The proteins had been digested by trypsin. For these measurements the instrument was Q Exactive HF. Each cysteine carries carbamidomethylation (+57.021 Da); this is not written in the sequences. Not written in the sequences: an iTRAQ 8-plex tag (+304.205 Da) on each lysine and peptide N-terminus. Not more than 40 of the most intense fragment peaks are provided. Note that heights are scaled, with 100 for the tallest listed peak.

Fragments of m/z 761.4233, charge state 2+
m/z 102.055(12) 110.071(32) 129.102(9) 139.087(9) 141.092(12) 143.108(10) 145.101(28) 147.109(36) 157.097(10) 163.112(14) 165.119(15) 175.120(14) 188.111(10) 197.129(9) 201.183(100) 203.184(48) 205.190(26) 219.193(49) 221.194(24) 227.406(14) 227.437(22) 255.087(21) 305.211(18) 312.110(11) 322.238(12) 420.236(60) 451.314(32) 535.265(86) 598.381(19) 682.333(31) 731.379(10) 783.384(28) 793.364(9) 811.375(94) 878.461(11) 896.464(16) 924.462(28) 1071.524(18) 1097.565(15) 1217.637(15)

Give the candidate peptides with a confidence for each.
{"DDFEIFK": 0.99}

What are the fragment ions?
811.375 b4, 535.265 b2, 420.236 b1, 451.314 y1, 682.333 b3, 783.384 a4, 924.462 b5, 598.381 y2, 1071.524 b6, 305.211 whole tag, 896.464 a5, 102.055 imm(E), 793.364 b4-H2O

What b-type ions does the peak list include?
b1, b2, b3, b4, b5 and b6.

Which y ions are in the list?
y1 and y2.

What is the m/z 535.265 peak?
The peak at m/z 535.265 is b2: the first 2 residues (DD), charge 1+.

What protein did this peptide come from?
Complement C2 (A0A8C2S5U1), residues 268 to 274; the same sequence is also encoded elsewhere (other genes: 3).